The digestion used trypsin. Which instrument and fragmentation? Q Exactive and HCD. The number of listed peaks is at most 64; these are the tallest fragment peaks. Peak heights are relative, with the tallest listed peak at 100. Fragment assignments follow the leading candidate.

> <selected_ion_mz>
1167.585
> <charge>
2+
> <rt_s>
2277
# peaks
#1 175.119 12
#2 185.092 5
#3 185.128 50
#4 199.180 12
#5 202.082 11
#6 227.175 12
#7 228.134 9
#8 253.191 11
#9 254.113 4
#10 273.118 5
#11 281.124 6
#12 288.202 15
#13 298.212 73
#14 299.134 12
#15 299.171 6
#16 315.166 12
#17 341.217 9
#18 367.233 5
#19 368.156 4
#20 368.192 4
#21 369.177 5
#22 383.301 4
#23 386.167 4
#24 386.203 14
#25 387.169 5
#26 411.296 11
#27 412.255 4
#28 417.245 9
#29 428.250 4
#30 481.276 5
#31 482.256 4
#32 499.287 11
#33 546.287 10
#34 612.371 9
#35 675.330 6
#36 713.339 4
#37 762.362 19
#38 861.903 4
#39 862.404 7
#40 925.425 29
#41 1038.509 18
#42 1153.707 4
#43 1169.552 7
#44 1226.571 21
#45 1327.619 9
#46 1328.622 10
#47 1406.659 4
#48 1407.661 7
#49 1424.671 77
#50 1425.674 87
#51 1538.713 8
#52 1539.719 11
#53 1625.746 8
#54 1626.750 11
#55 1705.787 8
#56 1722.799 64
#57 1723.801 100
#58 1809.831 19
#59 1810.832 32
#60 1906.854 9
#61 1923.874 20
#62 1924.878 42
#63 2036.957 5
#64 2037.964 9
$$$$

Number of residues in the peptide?
21 residues long.

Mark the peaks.
y1 (175.119); y2 (288.202); y3 (417.245); y4 (546.287); y5 (675.330); y6 (762.362); y7 (925.425); y8 (1038.509); y9 (1169.552); y10 (1226.571); y11 (1327.619); y12 (1424.671); y13 (1538.713); y14 (1625.746); y15 (1722.799); y15^2 (861.903); y16 (1809.831); y17 (1923.874); y18 (2036.957); b2 (185.128); b3 (298.212); b4 (411.296); b6 (612.371); y12-18 (1406.659); y17-17 (1906.854); a4 (383.301); SP internal (185.092); II-28 internal (199.180); NS internal (202.082); II internal (227.175); IN internal (228.134); NSP-18 internal (281.124); NSP internal (299.134); INS internal (315.166); IIN internal (341.217); NSPS internal (386.167); PTGM internal (387.169); IINS internal (428.250); y15^2 isotope (862.404); y11 isotope (1328.622); y12 isotope (1425.674); y13 isotope (1539.719); y14 isotope (1626.750); y15 isotope (1723.801); y16 isotope (1810.832); y17 isotope (1924.878); y18 isotope (2037.964)

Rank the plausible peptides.
AIIINSPSNPTGMIYSEEELR
How sure: 99%

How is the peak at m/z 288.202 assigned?
m/z 288.202 represents y2, namely the last 2 residues (LR), charge 1+.